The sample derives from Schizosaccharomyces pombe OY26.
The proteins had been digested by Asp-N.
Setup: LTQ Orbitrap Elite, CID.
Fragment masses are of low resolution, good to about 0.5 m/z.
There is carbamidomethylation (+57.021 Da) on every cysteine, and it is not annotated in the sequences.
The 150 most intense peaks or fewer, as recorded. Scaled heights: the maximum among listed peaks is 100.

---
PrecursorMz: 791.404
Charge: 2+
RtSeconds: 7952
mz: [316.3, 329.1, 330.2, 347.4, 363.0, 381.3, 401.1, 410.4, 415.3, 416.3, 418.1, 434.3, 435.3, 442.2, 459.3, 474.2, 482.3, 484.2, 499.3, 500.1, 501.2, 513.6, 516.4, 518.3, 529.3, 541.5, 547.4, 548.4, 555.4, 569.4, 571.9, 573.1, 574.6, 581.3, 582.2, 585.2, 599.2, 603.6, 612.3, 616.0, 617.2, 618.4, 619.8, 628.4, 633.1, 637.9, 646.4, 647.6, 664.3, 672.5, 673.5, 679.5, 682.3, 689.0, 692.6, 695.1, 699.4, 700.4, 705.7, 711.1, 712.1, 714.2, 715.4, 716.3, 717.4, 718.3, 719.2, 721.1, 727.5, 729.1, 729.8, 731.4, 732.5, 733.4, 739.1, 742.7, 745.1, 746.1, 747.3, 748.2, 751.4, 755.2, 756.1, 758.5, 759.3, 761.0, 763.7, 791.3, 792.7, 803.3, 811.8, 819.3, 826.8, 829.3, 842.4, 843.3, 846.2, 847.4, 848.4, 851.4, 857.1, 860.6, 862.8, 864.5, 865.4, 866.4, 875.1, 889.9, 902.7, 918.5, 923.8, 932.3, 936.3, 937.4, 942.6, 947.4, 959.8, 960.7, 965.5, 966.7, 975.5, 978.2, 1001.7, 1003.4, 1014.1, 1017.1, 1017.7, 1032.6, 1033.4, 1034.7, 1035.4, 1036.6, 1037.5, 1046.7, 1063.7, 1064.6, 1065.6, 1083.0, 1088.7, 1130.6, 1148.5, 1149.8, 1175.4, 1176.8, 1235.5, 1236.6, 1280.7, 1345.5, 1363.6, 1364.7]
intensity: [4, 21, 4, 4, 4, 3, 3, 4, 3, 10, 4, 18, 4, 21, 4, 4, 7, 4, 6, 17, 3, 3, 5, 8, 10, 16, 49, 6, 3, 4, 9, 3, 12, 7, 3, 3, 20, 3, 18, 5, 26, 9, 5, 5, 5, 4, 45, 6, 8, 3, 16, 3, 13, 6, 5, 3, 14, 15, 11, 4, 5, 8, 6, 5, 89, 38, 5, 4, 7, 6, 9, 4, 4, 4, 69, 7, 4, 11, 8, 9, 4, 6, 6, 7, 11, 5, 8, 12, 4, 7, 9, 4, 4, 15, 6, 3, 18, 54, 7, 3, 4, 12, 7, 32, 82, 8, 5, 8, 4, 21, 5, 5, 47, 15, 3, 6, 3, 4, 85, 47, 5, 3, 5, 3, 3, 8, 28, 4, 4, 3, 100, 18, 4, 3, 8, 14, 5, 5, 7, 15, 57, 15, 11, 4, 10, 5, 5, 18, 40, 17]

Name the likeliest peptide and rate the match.
DSVSEVTFAVLSQLS [very high]

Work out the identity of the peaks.
329.1 y3-H2O; 434.3 y4; 435.3 y4 13C; 500.1 b5-H2O; 501.2 b5-H2O 13C; 518.3 b5; 529.3 y5-H2O; 547.4 y5; 548.4 y5 13C; 599.2 b6-H2O; 617.2 b6; 618.4 b6 13C; 646.4 y6; 717.4 y7; 847.4 y8-NH3 or b8-H2O; 864.5 y8; 865.4 b8; 866.4 b8 13C; 936.3 b9; 937.4 b9 13C; 965.5 y9; 966.7 y9 13C; 1035.4 b10; 1036.6 b10 13C; 1064.6 y10; 1065.6 y10 13C; 1130.6 b11-H2O; 1148.5 b11; 1235.5 b12; 1236.6 b12 13C; 1363.6 b13; 1364.7 b13 13C